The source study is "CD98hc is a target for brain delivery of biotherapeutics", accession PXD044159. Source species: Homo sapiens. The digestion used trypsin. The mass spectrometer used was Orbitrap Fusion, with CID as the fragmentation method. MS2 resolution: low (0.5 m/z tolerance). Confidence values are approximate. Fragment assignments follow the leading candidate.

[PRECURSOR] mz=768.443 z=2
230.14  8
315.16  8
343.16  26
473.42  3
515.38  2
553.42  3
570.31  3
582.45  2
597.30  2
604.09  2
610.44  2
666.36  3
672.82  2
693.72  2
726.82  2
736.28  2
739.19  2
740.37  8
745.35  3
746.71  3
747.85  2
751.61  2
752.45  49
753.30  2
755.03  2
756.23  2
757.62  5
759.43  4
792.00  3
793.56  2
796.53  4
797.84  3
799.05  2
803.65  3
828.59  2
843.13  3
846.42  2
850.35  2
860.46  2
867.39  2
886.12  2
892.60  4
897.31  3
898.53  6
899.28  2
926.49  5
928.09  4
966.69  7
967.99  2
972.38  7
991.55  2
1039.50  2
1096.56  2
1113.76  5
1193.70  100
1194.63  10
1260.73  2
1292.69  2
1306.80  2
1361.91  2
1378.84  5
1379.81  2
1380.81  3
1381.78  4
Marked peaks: a1 (315.16) | b1 (343.16) | y4-NH3 (553.42) | y4 (570.31) | y11^2 (597.30) | b4 (610.44) | y6 (740.37) | precursor-H2O^2 (759.43) | b6 (796.53) | b7 (867.39) | y8 (926.49) | b8 (966.69) | b9 (1113.76) | y11 (1193.70) | y11 M+1 (1194.63) | b10 (1260.73) | b11 (1361.91)
Putative peptide: (+229.16)-LPGLGEAVFFTR
Confidence in the match: 0.99
Modified residues: a TMT 6/10/11-plex tag on the N-terminus
Bond coverage: 8 of 11
Source protein: Autophagy-related protein 9A (ATG9A, Q7Z3C6)
Protein's organism: Homo sapiens
Residues the ladder does not order: P2-L4, G5-E6